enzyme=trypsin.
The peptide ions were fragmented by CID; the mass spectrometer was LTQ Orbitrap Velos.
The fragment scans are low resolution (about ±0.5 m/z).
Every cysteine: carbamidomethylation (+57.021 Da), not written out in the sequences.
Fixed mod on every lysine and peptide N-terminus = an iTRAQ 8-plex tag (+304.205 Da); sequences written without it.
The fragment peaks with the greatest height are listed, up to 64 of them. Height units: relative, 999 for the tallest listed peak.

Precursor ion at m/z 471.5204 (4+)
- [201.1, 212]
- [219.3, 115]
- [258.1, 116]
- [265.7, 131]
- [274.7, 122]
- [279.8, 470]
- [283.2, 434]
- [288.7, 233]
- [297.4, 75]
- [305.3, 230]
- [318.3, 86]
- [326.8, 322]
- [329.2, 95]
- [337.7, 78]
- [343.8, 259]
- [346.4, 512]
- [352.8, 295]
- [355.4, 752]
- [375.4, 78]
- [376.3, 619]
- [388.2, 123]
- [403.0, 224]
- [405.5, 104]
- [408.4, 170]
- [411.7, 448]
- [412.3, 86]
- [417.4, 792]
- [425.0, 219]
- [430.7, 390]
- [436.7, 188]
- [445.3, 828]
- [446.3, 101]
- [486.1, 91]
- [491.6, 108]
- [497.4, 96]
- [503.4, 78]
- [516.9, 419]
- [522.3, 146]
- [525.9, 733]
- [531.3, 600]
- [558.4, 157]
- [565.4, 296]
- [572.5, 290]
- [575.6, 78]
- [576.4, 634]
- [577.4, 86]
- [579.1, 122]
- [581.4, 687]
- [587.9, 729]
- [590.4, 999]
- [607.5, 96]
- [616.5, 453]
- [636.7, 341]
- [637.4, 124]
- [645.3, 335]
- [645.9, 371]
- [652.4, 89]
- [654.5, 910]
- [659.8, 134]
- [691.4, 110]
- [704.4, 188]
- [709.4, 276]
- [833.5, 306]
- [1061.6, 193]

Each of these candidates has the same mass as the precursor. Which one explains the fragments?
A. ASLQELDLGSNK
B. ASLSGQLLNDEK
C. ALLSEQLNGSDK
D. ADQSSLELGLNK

Best fit: A
Matched b and y ions: 15 for A, 4 for B, 5 for C and 5 for D.

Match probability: 0.99
Annotated peaks:
283.2  y2^2+
326.8  y3^2+
355.4  y4^2+
376.3  b1
445.3  b2-H2O
446.3  b2-H2O isotope
522.3  b7-H2O^2+
525.9  y7^2+
531.3  b7^2+
558.4  b3-H2O
565.4  y2
576.4  b3
577.4  b3 isotope
579.1  b8-H2O^2+
587.9  b8^2+
590.4  y8^2+
607.5  b9-H2O^2+
616.5  b9^2+
652.4  y3
654.5  y9^2+
659.8  b10^2+
691.4  y4-H2O
704.4  b4
709.4  y4
833.5  b5
1061.6  b7